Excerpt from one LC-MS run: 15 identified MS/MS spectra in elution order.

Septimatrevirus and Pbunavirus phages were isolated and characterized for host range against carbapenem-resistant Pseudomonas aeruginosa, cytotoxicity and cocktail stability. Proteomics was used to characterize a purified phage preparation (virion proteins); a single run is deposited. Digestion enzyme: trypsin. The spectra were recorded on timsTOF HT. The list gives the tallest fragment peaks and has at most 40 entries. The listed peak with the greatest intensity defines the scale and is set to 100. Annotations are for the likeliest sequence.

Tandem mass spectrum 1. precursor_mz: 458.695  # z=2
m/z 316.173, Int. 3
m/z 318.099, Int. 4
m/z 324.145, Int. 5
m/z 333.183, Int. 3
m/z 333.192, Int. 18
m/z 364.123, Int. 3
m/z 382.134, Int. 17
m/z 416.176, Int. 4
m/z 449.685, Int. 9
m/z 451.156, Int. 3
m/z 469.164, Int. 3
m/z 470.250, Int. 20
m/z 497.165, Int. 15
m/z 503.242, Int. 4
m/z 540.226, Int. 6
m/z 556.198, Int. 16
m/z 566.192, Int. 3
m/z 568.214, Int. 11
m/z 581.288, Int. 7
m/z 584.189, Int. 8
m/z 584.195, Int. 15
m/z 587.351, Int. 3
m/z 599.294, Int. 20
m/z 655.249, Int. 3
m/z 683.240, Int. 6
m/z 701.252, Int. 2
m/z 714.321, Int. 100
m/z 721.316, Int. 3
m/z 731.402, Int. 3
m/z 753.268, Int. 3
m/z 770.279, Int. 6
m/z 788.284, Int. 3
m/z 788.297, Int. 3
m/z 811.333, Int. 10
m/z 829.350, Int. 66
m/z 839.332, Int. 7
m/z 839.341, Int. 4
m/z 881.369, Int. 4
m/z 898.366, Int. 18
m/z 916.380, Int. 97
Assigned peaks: internal HW (324.145), y2 (333.192), internal DEH-H2O (364.123), internal DEH (382.134), parent-H2O++ (449.685), y3 (470.250), internal DDEH (497.165), a5 (556.198), internal DEHW (568.214), y4-H2O (581.288), b5 (584.195), y4 (599.294), y5 (714.321), b6 (770.279), y6-H2O (811.333), y6 (829.350), parent (916.380)
Sequence: SDDEHWK - near certain
Modified residues: none

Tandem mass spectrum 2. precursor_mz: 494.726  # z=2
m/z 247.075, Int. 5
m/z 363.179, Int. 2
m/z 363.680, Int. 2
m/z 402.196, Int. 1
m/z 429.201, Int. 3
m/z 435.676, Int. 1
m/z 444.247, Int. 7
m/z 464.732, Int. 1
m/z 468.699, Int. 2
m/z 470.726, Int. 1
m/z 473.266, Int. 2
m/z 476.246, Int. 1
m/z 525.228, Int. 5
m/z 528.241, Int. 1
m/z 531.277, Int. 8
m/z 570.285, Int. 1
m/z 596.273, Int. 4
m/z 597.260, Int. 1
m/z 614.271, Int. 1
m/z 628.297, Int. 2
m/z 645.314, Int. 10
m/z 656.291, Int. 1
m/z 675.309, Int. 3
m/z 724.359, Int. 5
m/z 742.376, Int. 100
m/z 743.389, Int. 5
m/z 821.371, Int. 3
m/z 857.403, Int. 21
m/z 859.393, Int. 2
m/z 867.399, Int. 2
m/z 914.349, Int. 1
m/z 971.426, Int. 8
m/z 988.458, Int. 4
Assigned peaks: b2 (247.075), y7-NH3++ (363.179), y8++ (429.201), y4 (444.247), internal PNSPE (525.228), y5 (531.277), y6-NH3 (628.297), y6 (645.314), y7-H2O (724.359), y7 (742.376), y8 (857.403)
Sequence: MDPNSPEAK - near certain
Modified residues: none

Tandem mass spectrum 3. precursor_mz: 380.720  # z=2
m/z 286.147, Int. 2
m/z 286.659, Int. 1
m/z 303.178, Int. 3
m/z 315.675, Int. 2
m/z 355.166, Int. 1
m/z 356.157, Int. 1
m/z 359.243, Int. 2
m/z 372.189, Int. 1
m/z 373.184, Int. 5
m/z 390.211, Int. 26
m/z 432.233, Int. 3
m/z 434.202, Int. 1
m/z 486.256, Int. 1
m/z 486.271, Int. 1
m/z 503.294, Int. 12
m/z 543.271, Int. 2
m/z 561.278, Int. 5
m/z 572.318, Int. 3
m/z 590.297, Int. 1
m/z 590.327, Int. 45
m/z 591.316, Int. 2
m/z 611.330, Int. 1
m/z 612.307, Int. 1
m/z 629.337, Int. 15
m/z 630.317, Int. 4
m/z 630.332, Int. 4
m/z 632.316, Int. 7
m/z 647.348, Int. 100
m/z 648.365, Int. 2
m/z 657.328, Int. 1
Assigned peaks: y5-H2O++ (286.659), y2 (303.178), y3-NH3 (373.184), y3 (390.211), y4-NH3 (486.271), y4 (503.294), y5-H2O (572.318), y5 (590.327), y6-H2O (629.337), y6-NH3 (630.317), y6 (647.348)
Sequence: LGSLSQR - near certain
Modified residues: none

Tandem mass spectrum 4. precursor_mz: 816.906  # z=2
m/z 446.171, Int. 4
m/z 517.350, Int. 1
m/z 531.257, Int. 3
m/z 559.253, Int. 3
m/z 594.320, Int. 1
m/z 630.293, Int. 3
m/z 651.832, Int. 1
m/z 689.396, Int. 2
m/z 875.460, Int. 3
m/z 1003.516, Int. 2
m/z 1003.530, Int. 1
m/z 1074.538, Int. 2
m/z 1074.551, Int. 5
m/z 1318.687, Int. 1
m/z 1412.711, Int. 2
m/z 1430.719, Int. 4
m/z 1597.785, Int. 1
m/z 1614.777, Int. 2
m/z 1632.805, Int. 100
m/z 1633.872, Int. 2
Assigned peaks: b4 (446.171), y4 (517.350), a5 (531.257), b5 (559.253), y11++ (594.320), b6 (630.293), y12++ (651.832), y6 (689.396), y8 (875.460), y9 (1003.516), y10 (1074.551), y13-H2O (1412.711), y13 (1430.719), parent (1632.805)
Sequence: AMQDIAQGEGDLTKR - near certain
Modified residues: none

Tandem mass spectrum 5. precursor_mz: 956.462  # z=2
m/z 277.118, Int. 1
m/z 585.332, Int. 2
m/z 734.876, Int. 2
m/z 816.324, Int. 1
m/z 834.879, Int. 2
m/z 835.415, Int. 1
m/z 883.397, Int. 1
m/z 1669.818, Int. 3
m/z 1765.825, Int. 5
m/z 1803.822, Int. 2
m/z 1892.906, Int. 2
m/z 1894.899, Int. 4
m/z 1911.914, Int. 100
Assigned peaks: y5 (585.332), b7 (816.324), y14++ (835.415), b15++ (883.397), y14 (1669.818), b15 (1765.825), parent (1911.914)
Sequence: NQSDYHANLHFNPQVK - very likely
Modified residues: none

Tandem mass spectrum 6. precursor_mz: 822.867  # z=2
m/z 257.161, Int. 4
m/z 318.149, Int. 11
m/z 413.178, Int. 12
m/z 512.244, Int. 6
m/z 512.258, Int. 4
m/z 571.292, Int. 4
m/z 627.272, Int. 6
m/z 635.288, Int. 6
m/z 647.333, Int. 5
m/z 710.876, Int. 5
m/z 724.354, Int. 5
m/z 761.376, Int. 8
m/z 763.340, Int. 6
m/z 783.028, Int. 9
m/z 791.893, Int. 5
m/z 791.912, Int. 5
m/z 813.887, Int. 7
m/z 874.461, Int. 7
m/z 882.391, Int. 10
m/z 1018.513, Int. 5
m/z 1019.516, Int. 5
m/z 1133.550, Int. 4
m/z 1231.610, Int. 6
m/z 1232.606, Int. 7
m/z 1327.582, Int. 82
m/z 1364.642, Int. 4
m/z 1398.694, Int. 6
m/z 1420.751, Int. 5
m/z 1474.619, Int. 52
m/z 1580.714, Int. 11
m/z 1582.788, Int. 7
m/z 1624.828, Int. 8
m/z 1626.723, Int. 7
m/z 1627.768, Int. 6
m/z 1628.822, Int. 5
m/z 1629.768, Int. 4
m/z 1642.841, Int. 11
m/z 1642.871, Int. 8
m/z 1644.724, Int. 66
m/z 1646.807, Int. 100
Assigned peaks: b3 (318.149), b6-CH4SO (571.292), b6 (635.288), b7 (763.340), y8 (882.391), y12 (1327.582), y13 (1474.619), parent (1644.724)
Sequence: GLM(ox)PGYQSADEFADK - very likely
Modified residues: oxidation on M3

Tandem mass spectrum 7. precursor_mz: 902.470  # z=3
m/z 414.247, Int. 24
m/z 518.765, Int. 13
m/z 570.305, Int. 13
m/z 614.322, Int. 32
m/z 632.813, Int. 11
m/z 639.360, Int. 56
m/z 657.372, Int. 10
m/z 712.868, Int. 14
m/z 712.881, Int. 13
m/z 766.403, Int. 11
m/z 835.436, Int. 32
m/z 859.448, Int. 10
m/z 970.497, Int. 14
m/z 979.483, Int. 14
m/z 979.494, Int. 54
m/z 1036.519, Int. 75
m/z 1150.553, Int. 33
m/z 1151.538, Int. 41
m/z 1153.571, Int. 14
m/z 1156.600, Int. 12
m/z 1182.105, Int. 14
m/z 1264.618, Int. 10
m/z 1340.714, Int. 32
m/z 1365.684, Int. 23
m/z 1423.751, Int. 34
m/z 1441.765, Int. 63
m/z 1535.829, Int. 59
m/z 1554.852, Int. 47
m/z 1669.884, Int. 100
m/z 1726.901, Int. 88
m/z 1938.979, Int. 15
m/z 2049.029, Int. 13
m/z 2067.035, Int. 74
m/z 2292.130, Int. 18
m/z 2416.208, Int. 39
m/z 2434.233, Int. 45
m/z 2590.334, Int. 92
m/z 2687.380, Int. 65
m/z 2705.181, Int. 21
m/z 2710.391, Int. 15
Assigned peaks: y4 (414.247), y10++ (518.765), b13++ (614.322), y12++ (632.813), y6 (639.360), b15-NH3++ (712.868), b8-NH3 (766.403), b17++ (835.436), y9 (979.494), y10 (1036.519), y11 (1151.538), b12 (1156.600), b24++ (1182.105), y12 (1264.618), b14 (1340.714), y13 (1365.684), b15-H2O (1423.751), b15 (1441.765), b16 (1554.852), b17 (1669.884), b18 (1726.901), b20 (1938.979), b21-H2O (2049.029), b21 (2067.035), b23 (2292.130), b25-H2O (2416.208), b25 (2434.233), b26 (2590.334)
Sequence: GKPLSTAQSSAQALTIDGPDQPQAARP - near certain
Modified residues: none

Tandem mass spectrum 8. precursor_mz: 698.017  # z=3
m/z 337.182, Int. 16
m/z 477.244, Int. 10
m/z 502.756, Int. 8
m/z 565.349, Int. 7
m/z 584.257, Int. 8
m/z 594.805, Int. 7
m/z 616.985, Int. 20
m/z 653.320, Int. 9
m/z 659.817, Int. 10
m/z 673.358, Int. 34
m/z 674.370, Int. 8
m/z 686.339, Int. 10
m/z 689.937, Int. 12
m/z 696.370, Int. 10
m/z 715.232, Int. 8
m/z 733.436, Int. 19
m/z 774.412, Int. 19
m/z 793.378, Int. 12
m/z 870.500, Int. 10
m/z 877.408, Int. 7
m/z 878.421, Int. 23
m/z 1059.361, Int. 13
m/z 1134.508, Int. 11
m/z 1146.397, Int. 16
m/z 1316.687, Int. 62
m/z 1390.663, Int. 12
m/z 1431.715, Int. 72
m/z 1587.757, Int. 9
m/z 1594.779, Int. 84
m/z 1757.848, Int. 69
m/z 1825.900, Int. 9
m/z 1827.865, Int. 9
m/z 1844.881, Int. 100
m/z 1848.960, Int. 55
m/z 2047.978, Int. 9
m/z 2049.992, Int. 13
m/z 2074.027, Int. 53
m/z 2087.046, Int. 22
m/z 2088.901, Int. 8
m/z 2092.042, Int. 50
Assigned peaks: y7++ (337.182), y5 (477.244), y18+++ (616.985), b12++ (659.817), y7 (673.358), y8 (774.412), b17-H2O++ (878.421), b10 (1134.508), y18 (1848.960), parent (2092.042)
Sequence: QDPAELDHIDLATPVSAGSR - very likely
Modified residues: none

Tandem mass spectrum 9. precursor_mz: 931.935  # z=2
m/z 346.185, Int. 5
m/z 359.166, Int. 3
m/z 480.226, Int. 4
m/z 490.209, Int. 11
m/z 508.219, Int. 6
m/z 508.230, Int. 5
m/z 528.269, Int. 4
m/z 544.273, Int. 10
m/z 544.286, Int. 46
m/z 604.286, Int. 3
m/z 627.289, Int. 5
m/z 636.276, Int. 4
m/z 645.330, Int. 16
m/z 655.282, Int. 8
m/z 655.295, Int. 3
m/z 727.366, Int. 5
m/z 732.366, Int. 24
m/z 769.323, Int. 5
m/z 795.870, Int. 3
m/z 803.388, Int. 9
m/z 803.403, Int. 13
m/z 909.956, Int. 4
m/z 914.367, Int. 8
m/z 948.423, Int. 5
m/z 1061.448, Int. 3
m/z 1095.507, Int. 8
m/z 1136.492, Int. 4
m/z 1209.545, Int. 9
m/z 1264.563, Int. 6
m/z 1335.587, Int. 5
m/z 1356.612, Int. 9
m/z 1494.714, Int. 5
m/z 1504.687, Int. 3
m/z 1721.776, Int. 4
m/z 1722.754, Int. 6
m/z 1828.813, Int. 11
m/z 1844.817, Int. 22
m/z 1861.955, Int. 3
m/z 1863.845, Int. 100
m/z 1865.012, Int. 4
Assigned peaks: b5 (528.269), y5-H2O (604.286), b8 (727.366), y7 (948.423), y9 (1136.492), y11 (1264.563), y12 (1335.587), b13 (1356.612)
Sequence: GEELVAGASTYYDAFNR - very likely
Modified residues: none

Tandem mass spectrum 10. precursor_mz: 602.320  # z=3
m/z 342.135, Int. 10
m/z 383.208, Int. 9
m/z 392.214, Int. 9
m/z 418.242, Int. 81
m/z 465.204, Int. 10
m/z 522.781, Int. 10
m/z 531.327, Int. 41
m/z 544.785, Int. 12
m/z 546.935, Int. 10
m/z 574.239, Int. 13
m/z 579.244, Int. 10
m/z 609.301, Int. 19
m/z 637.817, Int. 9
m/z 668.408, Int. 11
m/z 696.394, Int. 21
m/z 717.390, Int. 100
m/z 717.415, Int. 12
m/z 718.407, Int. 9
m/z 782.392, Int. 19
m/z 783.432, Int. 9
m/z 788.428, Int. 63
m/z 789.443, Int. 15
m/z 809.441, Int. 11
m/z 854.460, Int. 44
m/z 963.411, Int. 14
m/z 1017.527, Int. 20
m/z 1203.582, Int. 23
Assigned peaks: b7-H2O++ (383.208), b7++ (392.214), y4 (418.242), y5 (531.327), b10++ (544.785), b12++ (637.817), b6 (696.394), y7 (717.390), y15++ (782.392), b7 (783.432), y8 (788.428), b8 (854.460), b9 (1017.527), b11 (1203.582)
Sequence: LKPDEISAYADALGVSR - near certain
Modified residues: none

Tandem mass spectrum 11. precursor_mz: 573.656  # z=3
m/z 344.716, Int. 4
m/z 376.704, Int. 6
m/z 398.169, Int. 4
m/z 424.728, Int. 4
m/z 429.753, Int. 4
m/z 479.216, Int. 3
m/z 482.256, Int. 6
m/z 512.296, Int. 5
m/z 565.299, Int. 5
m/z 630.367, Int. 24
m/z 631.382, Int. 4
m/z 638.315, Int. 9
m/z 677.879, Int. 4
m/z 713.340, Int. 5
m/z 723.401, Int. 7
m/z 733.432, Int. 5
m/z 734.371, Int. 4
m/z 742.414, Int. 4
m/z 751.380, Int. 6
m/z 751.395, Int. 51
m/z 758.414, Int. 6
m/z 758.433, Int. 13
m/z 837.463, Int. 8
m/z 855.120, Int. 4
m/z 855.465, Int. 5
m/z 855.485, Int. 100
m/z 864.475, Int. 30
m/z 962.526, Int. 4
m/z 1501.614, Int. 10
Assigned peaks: b11-NH3++ (565.299), y5 (630.367), b13++ (723.401), b7-NH3 (734.371), b7 (751.395), y6 (758.433), y7 (855.485), b8 (864.475)
Sequence: IMGHAIQLPQGLWVR - very likely
Modified residues: none

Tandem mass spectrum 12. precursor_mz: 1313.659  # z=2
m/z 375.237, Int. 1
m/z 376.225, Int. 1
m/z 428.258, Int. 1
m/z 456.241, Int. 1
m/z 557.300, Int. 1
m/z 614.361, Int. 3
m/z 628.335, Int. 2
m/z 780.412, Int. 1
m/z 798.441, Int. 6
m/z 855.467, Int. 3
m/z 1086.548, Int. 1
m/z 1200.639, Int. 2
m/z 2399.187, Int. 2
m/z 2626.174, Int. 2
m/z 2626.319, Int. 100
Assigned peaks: y3 (375.237), y4-H2O (428.258), b5 (456.241), b6 (557.300), y6 (614.361), b7 (628.335), b9-H2O (780.412), b9 (798.441), b10 (855.467), b13 (1200.639), y24 (2399.187), parent (2626.319)
Sequence: GAVDLTAGIGPFTPGGYYSTSPAAVTR - very likely
Modified residues: none

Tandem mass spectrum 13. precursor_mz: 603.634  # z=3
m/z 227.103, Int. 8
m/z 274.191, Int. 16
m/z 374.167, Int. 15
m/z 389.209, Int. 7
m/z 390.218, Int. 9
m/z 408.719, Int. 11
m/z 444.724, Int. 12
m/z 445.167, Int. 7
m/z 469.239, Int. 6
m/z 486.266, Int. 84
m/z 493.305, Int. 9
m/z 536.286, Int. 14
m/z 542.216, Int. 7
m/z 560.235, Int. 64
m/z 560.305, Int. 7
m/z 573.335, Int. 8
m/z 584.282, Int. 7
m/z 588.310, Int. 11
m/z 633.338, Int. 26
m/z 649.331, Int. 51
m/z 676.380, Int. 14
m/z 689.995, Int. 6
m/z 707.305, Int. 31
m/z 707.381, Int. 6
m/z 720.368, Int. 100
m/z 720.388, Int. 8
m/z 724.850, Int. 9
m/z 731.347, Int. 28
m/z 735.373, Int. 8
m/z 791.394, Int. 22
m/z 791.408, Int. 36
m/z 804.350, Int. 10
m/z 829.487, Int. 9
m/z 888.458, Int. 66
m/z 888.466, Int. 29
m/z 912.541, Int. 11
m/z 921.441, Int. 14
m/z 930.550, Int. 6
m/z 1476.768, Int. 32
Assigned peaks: internal PE (227.103), y2 (274.191), y3 (389.209), y8++ (444.724), y4-NH3 (469.239), y4 (486.266), internal PEFAD (560.235), a5 (560.305), b5 (588.310), y5 (649.331), a6 (707.381), y6 (720.368), b6 (735.373), y7 (791.408), y8 (888.458), b8 (921.441)
Sequence: TLFPEFADPAAYPDVR - near certain
Modified residues: none

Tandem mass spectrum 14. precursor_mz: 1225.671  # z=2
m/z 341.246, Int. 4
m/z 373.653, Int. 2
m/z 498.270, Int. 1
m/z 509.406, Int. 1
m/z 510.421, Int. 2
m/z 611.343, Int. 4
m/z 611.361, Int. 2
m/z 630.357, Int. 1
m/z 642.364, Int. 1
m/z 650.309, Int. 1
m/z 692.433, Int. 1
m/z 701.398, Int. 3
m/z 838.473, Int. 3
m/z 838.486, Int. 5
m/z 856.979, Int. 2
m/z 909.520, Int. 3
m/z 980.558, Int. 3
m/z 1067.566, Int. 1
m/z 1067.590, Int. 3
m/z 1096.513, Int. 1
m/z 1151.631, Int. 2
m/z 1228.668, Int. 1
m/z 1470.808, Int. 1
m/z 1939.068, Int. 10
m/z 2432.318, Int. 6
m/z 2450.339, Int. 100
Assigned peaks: b6 (498.270), y6 (630.357), y7 (701.398), b9 (838.486), b10 (909.520), b11 (980.558), b12 (1067.590), y15 (1470.808), parent (2450.339)
Sequence: AALGANINLAASTPQGSLVAAEAIAR - very likely
Modified residues: none

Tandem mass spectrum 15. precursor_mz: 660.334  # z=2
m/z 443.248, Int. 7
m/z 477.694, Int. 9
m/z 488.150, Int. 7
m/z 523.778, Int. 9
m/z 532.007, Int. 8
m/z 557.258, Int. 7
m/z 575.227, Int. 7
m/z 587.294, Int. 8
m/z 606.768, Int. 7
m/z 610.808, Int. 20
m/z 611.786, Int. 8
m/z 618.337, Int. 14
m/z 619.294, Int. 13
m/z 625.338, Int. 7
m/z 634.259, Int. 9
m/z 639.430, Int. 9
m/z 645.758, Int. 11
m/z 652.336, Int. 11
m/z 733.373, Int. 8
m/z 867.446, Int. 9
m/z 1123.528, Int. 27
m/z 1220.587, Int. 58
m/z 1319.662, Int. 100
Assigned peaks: b5 (587.294), y10++ (610.808), y5 (618.337), y6 (733.373), y9 (1123.528), y10 (1220.587), parent (1319.662)
Sequence: VPGFWDLLC(cam)GR - very likely
Modified residues: carbamidomethylation on C9